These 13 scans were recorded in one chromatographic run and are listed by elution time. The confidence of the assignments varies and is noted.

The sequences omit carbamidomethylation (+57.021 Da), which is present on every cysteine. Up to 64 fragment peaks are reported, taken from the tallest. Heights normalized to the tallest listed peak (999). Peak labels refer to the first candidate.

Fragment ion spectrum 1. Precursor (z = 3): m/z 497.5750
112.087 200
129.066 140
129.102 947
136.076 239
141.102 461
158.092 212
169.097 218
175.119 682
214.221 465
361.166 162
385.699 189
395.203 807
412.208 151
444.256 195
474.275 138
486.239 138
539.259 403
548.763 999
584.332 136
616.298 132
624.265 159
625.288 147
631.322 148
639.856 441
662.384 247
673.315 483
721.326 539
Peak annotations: {"y1 +R": 175.12, "y3 +YG": 395.20, "y6 +GGD": 624.27, "y7 +P": 721.33, "y7^2": 361.17, "y10^2 +AER": 539.26, "b2 +GA": 129.07, "b7^2": 385.70, "b11^2": 548.76, "y1-17": 158.09, "y12-17^2": 673.32, "imm R-17": 112.09, "imm Y": 136.08}
Interpretation: GAERAERPGGDYGR
Assignment confidence: 0.90
Modifications: none; Protein's organism: Dreissena polymorpha

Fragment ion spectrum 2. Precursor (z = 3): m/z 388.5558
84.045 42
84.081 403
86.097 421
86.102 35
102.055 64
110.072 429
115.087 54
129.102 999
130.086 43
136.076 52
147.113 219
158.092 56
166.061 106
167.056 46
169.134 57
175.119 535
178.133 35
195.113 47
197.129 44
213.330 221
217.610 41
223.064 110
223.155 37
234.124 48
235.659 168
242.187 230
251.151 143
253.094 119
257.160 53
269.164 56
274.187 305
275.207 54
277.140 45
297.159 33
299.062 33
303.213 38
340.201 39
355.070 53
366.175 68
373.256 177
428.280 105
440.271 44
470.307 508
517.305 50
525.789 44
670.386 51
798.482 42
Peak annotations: {"y1 +R": 175.12, "y2 +V": 274.19, "y3 +V": 373.26, "y4 +P": 470.31, "y4^2": 235.66, "y6 +AE": 670.39, "y7 +K": 798.48, "y9^2 +HD": 525.79, "b2 +LH": 251.15, "b3 +D": 366.18, "y1-17": 158.09, "y2-17": 257.16, "a2": 223.16, "int(PV-28)": 169.13, "int(PV)": 197.13, "int(HD)": 253.09, "imm E-18": 84.05, "imm K-17": 84.08, "imm L/I": 86.10, "imm E": 102.06, "imm H": 110.07}
Interpretation: LHDKAEPVVR
Assignment confidence: 0.99
Modifications: none; Protein's organism: Dreissena polymorpha

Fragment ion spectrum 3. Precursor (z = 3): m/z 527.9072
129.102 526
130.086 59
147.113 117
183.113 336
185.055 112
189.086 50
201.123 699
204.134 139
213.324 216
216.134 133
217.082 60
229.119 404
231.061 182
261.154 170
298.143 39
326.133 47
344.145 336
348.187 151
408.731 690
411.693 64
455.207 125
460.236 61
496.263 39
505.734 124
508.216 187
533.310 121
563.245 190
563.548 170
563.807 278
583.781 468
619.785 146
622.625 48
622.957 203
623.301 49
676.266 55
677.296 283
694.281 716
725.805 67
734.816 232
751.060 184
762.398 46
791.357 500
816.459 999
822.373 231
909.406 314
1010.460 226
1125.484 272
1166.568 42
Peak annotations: {"y1 +K": 147.11, "y2 +G": 204.13, "y3 +G": 261.15, "y4 +S": 348.19, "y5 +C": 508.22, "y7 +GE": 694.28, "y8 +K": 822.37, "y8^2": 411.69, "y9 +S": 909.41, "y9^2": 455.21, "y10 +T": 1010.46, "y10^2": 505.73, "y11 +D": 1125.48, "y11^2": 563.25, "y12^2 +L": 619.79, "y13^2 +D": 677.30, "y14^2 +D": 734.82, "b2 +LD": 229.12, "b3 +D": 344.15, "y1-18": 129.10, "y1-17": 130.09, "y7-18": 676.27, "y14-18^2": 725.81, "b3-18": 326.13, "a2": 201.12, "prec^2": 791.36, "int(TS)": 189.09, "int(SK)": 216.13, "int(DT)": 217.08, "int(DD)": 231.06}
Interpretation: LDDLDTSKGECSGGK
Assignment confidence: 0.99
Modifications: only the fixed ones; Protein's organism: Dreissena polymorpha

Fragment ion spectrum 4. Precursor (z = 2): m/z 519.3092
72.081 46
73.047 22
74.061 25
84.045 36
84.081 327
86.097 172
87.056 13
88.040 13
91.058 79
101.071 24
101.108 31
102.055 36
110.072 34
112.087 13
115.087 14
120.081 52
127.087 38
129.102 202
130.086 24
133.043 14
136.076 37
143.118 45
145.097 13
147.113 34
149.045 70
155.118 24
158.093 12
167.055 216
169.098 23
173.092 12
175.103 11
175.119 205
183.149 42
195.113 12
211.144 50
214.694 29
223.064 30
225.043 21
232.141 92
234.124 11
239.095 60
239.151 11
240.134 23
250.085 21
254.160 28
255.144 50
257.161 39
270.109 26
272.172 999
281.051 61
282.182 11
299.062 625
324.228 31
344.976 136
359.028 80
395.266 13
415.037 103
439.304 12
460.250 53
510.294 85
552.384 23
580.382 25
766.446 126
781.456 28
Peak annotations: {"y1 +R": 175.12, "y2 +P": 272.17, "y7": 781.46, "b3 +KGA": 257.16, "b6 +PLL": 580.38, "b8 +AD": 766.45, "y1-17": 158.09, "y2-18": 254.16, "y2-17": 255.14, "b2-17": 169.10, "b3-18": 239.15, "b3-17": 240.13, "b6-17^2": 282.18, "a1": 101.11, "a6": 552.38, "int(PLL)": 324.23, "int(APLL)": 395.27, "int(PLLAD)": 510.29, "imm K-17": 84.08, "imm L/I": 86.10, "imm D": 88.04, "imm R-17": 112.09}
Interpretation: KGAPLLADPR
Assignment confidence: 0.90
Modifications: none; Protein's organism: Dreissena polymorpha

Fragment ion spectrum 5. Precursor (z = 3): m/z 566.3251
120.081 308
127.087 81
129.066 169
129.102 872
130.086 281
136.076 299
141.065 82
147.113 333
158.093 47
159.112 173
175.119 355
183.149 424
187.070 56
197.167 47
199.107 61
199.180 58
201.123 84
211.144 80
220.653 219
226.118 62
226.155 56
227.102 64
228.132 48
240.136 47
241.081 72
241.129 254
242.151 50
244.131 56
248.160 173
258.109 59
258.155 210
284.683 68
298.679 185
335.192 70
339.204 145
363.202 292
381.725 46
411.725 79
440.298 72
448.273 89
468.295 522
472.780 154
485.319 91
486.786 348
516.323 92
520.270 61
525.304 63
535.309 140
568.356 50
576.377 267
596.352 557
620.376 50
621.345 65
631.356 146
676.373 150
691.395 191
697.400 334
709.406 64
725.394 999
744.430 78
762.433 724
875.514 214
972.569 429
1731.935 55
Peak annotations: {"y1 +K": 147.11, "y2 +T": 248.16, "y3 +S": 335.19, "y4 +L": 448.27, "y5 +K": 576.38, "y6 +D": 691.40, "y7 +A": 762.43, "y7^2": 381.73, "y8 +L": 875.51, "y9 +P": 972.57, "y9^2": 486.79, "b2 +TR": 258.16, "b4 +PI": 468.30, "b5 +Q": 596.35, "b5^2": 298.68, "b6 +E": 725.39, "b6^2": 363.20, "b7^2 +P": 411.73, "y1-18": 129.10, "y1-17": 130.09, "y7-18": 744.43, "b2-17": 241.13, "a4": 440.30, "a5": 568.36, "a6": 697.40, "int(PI-28)": 183.15, "int(AD)": 187.07, "int(EP-28)": 199.11, "int(LS)": 201.12, "int(PI)": 211.14, "int(EP)": 227.10, "int(IQ)": 242.15, "int(DK)": 244.13, "int(QE)": 258.11, "int(PIQ)": 339.20, "int(PLADK)": 525.30}
Interpretation: TRPIQEPLADKLSTK
Assignment confidence: 0.99
Modifications: none; Protein's organism: Dreissena polymorpha

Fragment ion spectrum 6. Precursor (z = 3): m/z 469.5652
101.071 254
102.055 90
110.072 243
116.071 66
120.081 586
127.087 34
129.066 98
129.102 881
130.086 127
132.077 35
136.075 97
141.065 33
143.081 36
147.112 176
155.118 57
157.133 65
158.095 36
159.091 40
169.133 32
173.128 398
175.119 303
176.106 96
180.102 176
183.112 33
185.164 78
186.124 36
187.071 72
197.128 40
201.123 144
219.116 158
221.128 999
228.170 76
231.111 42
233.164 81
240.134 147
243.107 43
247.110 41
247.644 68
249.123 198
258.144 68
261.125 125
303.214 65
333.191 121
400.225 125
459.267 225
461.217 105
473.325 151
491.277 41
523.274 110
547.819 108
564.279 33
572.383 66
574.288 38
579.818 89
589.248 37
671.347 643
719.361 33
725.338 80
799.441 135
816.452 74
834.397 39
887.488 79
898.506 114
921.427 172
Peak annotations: {"y1 +K": 147.11, "y2 +W": 333.19, "y6": 834.40, "y7 +S": 921.43, "y7^2": 461.22, "b2 +EG": 187.07, "y1-18": 129.10, "y1-17": 130.09, "a1": 102.06, "a3": 258.14, "imm W": 159.09}
Interpretation: EGVSLSDEKEWK
Assignment confidence: 0.90
Modifications: none; Protein's organism: Dreissena polymorpha
Likely interfering peptide: TFIM[Oxidation]VKPDGVQR [z=3] - y1 175.12, b2 249.12, y4 459.27, y5 574.29, y6 671.35, y7 799.44, y8 898.51

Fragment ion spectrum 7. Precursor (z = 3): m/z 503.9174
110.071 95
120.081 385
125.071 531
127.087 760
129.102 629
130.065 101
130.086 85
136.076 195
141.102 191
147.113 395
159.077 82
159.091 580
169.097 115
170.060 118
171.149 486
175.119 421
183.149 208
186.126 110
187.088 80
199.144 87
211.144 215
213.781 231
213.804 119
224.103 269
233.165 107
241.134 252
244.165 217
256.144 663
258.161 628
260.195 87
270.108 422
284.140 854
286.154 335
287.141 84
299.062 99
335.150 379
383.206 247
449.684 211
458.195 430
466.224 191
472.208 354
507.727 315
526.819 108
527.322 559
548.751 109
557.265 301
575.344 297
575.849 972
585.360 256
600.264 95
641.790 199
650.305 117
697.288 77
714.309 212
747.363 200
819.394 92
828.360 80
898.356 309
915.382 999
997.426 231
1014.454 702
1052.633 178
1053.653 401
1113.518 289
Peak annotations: {"y1 +R": 175.12, "y2 +C": 335.15, "y3 +H": 472.21, "y4 +Q": 600.26, "y5 +N": 714.31, "y6 +N": 828.36, "y7 +S": 915.38, "y7^2": 458.20, "y8 +V": 1014.45, "y8^2": 507.73, "y9 +V": 1113.52, "y9^2": 557.27, "y10^2 +W": 650.31, "y11^3 +P": 466.22, "b2 +IP": 211.14, "y5-17": 697.29, "y7-17": 898.36, "y7-17^2": 449.68, "y8-17": 997.43, "y9-17^2": 548.75, "y10-17^2": 641.79, "a2": 183.15, "int(PWV)": 383.21, "imm H": 110.07, "imm W": 159.09}
Interpretation: IPWVVSNNQHCR
Assignment confidence: 0.99
Modifications: only the fixed ones; Protein's organism: Dreissena polymorpha

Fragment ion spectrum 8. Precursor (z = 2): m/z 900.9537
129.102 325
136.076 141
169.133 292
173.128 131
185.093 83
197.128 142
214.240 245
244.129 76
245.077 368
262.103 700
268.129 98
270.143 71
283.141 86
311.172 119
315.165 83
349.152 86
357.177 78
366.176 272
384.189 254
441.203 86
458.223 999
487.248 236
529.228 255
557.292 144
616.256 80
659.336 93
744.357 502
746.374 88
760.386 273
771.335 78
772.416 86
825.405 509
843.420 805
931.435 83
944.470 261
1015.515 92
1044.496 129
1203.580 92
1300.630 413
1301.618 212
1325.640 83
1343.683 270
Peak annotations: {"y2 +NE": 262.10, "y4 +PV": 458.22, "y5 +V": 557.29, "y7 +SK": 772.42, "y9 +GD": 944.47, "y10 +A": 1015.52, "y12 +ST": 1203.58, "y13 +P": 1300.63, "b15": 1343.68, "y2-17": 245.08, "y4-17": 441.20, "int(PVN)": 311.17, "int(SIGG)": 315.17, "int(PSTA)": 357.18, "int(PSTAGD)": 529.23}
Interpretation: VSIGGSPSTAGDSKVPVNE
Assignment confidence: 0.90
Modifications: none; Protein's organism: Dreissena polymorpha

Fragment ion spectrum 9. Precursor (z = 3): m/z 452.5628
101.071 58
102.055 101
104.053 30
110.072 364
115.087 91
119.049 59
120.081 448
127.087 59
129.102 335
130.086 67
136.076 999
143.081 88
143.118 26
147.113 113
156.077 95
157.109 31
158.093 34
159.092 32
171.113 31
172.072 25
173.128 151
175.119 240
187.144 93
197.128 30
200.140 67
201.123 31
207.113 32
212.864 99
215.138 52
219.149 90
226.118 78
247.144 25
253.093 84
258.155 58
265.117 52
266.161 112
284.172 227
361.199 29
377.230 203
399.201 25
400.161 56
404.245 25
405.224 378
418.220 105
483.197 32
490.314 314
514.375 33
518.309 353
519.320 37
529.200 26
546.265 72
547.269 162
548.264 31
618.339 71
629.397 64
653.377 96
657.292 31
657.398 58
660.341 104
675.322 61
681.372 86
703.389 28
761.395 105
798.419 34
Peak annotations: {"y1 +K": 147.11, "y2 +H": 284.17, "y3 +D": 399.20, "y4 +F": 546.27, "b2 +RT": 258.16, "b3 +F": 405.22, "b4 +L": 518.31, "b5 +Y": 681.37, "y1-18": 129.10, "y1-17": 130.09, "y2-18": 266.16, "a3": 377.23, "a4": 490.31, "a5": 653.38, "int(DH)": 253.09, "int(FDH)": 400.16, "imm E": 102.06, "imm H": 110.07, "imm F": 120.08, "imm Y": 136.08}
Interpretation: RTFLYEFDHK
Assignment confidence: 0.99
Modifications: none

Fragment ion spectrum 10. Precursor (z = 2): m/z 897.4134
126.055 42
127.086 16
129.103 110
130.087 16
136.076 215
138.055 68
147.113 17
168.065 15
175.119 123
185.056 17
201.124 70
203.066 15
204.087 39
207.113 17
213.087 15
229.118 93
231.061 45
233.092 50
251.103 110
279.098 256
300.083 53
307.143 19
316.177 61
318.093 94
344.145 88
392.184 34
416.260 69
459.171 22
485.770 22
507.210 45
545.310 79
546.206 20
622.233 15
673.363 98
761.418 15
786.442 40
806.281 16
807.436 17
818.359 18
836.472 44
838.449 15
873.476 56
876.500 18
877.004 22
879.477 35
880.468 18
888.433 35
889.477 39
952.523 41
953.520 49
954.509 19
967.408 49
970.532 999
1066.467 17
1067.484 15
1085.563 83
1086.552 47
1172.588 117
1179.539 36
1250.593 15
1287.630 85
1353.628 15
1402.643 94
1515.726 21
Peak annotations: {"y1 +R": 175.12, "y3 +QI": 416.26, "y4 +E": 545.31, "y5 +Q": 673.36, "y6 +L": 786.44, "y7 +S": 873.48, "y8 +P": 970.53, "y8^2": 485.77, "y9 +D": 1085.56, "y10 +S": 1172.59, "y11 +D": 1287.63, "y12 +D": 1402.64, "y13 +L": 1515.73, "b2 +YD": 279.10, "b3 +L": 392.18, "b4 +D": 507.21, "b5 +D": 622.23, "y8-18": 952.52, "y8-17": 953.52, "b7-18": 806.28, "a2": 251.10, "int(DS-18)": 185.06, "int(SL)": 201.12, "int(DS)": 203.07, "int(DP)": 213.09, "int(DL)": 229.12, "int(DD)": 231.06, "int(DDS-18)": 300.08, "int(DDS)": 318.09, "int(DLD)": 344.15, "int(DLDD)": 459.17, "imm Y": 136.08}
Interpretation: YDLDDSDPSLQEQIR
Assignment confidence: 0.99
Modifications: none; Protein's organism: Dreissena polymorpha

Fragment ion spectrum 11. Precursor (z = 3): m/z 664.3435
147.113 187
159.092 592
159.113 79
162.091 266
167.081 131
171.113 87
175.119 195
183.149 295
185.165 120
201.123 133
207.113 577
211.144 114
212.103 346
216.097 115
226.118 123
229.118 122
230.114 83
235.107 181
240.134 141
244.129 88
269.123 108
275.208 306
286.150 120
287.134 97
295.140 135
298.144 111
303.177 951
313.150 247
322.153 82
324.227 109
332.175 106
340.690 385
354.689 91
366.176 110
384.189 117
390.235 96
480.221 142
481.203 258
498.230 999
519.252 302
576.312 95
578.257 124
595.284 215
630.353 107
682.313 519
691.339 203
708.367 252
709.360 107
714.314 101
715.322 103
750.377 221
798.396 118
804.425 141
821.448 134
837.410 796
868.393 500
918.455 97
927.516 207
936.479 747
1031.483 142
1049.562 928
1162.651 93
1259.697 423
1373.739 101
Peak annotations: {"y1 +K": 147.11, "y2 +K": 275.21, "y3 +D": 390.24, "y4 +W": 576.31, "y5^2 +S": 332.18, "y6 +S": 750.38, "y7 +S": 837.41, "y8 +V": 936.48, "y9 +I": 1049.56, "y10 +I": 1162.65, "y11 +P": 1259.70, "y11^2": 630.35, "y12 +N": 1373.74, "b2 +FS": 235.11, "b7-18": 714.31, "a2": 207.11, "int(NTA-18)": 269.12, "int(NTA)": 287.13, "int(PNT-18)": 295.14, "int(PNT)": 313.15, "int(PII)": 324.23, "int(PNTA)": 384.19, "int(PNTAN)": 498.23, "int(PNTANP)": 595.28, "imm W": 159.09}
Interpretation: FSPNTANPIIVSSSWDKK
Assignment confidence: 0.99
Modifications: none; Protein's organism: Dreissena polymorpha

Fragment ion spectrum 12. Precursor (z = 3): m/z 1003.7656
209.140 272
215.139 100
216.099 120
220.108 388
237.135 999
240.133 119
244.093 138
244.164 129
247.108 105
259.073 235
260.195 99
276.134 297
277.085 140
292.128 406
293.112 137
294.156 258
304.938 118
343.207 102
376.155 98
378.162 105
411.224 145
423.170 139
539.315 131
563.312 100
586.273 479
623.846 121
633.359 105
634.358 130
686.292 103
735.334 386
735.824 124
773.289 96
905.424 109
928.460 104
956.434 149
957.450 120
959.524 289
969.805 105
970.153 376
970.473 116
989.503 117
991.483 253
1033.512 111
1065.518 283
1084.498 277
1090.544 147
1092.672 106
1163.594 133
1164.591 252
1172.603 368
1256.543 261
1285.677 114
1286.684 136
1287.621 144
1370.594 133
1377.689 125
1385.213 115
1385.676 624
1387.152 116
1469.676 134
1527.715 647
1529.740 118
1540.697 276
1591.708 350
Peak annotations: {"b2 +NE": 244.09, "b4 +WR": 586.27, "b7 +PSW": 956.43, "b8 +Q": 1084.50, "b10 +GD": 1256.54, "b11 +N": 1370.59, "b12 +V": 1469.68, "b12^2": 735.33, "b13 +A": 1540.70, "y2-18": 292.13, "y2-17": 293.11, "a2": 216.10}
Interpretation: NEWRPSWQGDNVAM[Oxidation]EVDYVEMFQY
Assignment confidence: 0.45
Alternatives: NEWRPSWQGDNVAMEVDYVEM[Oxidation]FQY - 0.45
These differ only in where the modification sits.
Protein's organism: Dreissena polymorpha

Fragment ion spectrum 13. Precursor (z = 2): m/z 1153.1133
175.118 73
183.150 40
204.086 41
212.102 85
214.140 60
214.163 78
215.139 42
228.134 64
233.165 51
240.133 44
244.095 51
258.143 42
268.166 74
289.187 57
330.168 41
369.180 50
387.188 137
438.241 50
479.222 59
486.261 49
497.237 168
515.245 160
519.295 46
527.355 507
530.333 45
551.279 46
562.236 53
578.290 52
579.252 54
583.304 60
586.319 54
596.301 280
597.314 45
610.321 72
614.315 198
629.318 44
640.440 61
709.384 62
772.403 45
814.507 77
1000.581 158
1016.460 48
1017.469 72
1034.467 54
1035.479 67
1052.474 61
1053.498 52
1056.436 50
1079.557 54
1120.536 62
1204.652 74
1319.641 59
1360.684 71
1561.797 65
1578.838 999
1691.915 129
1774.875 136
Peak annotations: {"y5": 527.36, "y6 +L": 640.44, "y8 +SS": 814.51, "y9 +W": 1000.58, "y14": 1578.84, "y15 +I": 1691.92, "b3 +GAV": 228.13, "b6 +GTE": 515.25, "b7 +V": 614.32, "y14-17": 1561.80, "b6-18": 497.24, "b7-18": 596.30, "b8-18": 709.38, "a7": 586.32, "int(PN)": 212.10, "int(VGT-18)": 240.13, "int(VGT)": 258.14, "int(LPG)": 268.17, "int(TEV)": 330.17, "int(VGTE)": 387.19, "int(PNYGF)": 579.25}
Interpretation: GAVGTEVIPNYGFWSSLPGLIK
Assignment confidence: 0.90
Modifications: none; Protein's organism: Dreissena polymorpha

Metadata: Biological source: Dreissena polymorpha. Digested with trypsin. MS/MS acquired on Q Exactive HF.